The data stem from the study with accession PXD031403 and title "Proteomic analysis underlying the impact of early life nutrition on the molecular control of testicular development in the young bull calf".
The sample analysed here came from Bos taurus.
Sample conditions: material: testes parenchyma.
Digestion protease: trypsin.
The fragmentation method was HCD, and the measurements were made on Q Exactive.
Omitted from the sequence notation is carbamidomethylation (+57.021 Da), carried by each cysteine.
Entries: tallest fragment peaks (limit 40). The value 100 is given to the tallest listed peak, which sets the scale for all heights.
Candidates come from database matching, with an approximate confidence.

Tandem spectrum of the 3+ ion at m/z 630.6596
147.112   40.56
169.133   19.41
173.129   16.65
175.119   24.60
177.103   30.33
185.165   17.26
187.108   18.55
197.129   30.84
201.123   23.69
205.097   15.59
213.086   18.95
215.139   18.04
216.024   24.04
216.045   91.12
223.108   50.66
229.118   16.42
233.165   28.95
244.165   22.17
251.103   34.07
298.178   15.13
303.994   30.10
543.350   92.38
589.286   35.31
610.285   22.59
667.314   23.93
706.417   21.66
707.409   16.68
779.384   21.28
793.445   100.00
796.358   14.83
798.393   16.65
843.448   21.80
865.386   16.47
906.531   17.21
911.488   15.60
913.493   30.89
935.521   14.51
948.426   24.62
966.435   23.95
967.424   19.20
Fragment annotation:
| m/z | ion |
|---|---|
| 147.11 | y1 |
| 543.35 | y5 |
| 706.42 | y6 |
| 793.45 | y7 |
| 906.53 | y8 |
| 610.29 | b5 |
| 796.36 | b6 |
| 215.14 | y4-NH3²⁺ |
| 213.09 | b2-H2O |
| 865.39 | b7-H2O |
| 966.44 | b8-H2O |
| 298.18 | int PSL |
Plausible peptides:
- ETLHEWSTLSYPSLVK, probability 90%
PTMs: none; Chemical formula: C87H132N20O27; Calculated monoisotopic mass: 1888.9571 Da; Precursor error: -0.1 ppm; Share of listed intensity explained: 35%; Order not fixed by the main ion series: E1-E5, S7-T8, P12-V15